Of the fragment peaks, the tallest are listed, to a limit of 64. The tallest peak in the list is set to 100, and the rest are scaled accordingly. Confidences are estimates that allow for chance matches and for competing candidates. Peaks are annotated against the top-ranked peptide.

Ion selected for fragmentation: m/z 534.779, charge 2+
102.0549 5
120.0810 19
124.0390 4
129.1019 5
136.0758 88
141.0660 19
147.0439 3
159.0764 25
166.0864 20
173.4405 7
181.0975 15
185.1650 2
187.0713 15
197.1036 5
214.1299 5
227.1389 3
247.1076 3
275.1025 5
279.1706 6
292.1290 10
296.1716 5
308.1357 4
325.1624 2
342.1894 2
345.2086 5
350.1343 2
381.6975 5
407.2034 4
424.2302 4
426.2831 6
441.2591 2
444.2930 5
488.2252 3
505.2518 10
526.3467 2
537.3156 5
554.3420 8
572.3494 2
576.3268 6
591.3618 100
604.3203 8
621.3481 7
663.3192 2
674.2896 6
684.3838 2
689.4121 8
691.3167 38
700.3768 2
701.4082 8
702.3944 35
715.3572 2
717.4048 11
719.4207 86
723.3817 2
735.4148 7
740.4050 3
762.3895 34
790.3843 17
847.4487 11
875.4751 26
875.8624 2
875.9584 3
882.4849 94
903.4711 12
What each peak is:
166.0864: y1
279.1706: y2
591.3618: y5
719.4207: y6
882.4849: y7
187.0713: b2
350.1343: b3
691.3167: b6
790.3843: b7
903.4711: b8
702.3944: y6-NH3
674.2896: b6-NH3
159.0764: a2
663.3192: a6
762.3895: a7
875.4751: a8
214.1299: internal-GR
292.1290: internal-YQ
342.1894: internal-QGR
426.2831: internal-GRVL
441.2591: internal-QGRV
505.2518: internal-YQGR
102.0549: imm. E
120.0810: imm. F
136.0758: imm. Y
Best match: GEYQGRVLF
Confidence in the match: high
Mods: none; Formula: C49H73N13O14; Calculated mass: 1067.5400 Da; Share of listed intensity explained: 76%; Cleavages seen: 6 of 8; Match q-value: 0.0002; Organism: Homo sapiens; Order not shown by the fragments: G1-E2, G5-R6

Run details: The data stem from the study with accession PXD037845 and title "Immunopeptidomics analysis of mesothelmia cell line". Sample source (organism): Homo sapiens. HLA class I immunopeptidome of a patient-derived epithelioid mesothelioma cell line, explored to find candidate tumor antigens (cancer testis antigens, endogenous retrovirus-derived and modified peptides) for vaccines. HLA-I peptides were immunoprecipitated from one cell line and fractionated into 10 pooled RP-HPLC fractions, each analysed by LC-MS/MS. Was there a digestion step? No, the peptides were measured without protease treatment. MS used: Orbitrap Fusion.